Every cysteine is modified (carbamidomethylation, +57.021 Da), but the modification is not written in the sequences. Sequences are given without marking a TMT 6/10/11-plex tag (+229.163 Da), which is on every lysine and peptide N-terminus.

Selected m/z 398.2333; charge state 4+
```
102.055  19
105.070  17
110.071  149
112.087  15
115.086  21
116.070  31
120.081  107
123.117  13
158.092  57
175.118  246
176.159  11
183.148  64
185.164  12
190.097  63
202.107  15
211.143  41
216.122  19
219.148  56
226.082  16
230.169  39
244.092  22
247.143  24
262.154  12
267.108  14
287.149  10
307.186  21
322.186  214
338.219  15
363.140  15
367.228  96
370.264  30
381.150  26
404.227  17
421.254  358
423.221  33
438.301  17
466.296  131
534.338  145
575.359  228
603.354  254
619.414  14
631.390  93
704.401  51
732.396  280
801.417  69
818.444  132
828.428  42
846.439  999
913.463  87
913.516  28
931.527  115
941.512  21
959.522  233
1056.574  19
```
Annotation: y1 +R 175.118, y2 +F 322.186, y3 +V 421.254, y4 +L 534.338, y5 +P 631.390, b1 +H 367.228, b2 +V 466.296, b3 +H 603.354, b4 +E 732.396, b5 +N 846.439, b6 +L 959.522, b7 +P 1056.574, y1-NH3 158.092, y3-NH3 404.227, b5-H2O 828.428, b6-H2O 941.512, a2 438.301, a3 575.359, a4 704.401, a5 818.444, a6 931.527, internal LP-CO 183.148, internal LP 211.143, internal VF-CO 219.148, internal EN-H2O 226.082, internal EN 244.092, internal VF 247.143, internal HE 267.108, internal HEN-H2O 363.140, internal HEN 381.150, Imm-E 102.055, Imm-H 110.071, Imm-R-NH3 112.087, Imm-F 120.081, intact tag 230.169
Likeliest peptide: HVHENLPLVFR
Reliability: almost certain
PTMs: only the fixed ones
Calculated mass: 1588.9041 Da
Precursor error: +0.0 ppm
Matched intensity: 89%
Bond coverage: 10 of 10
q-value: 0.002
Protein: JmjC domain-containing protein (NEMVEDRAFT_v1g248390, A7T0R8)
Residues: 32-42
Order taken from the database: none

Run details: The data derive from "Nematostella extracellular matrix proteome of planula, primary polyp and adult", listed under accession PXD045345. The origin of the sample is Nematostella vectensis. Protease used: trypsin. Spectra were acquired on Q Exactive.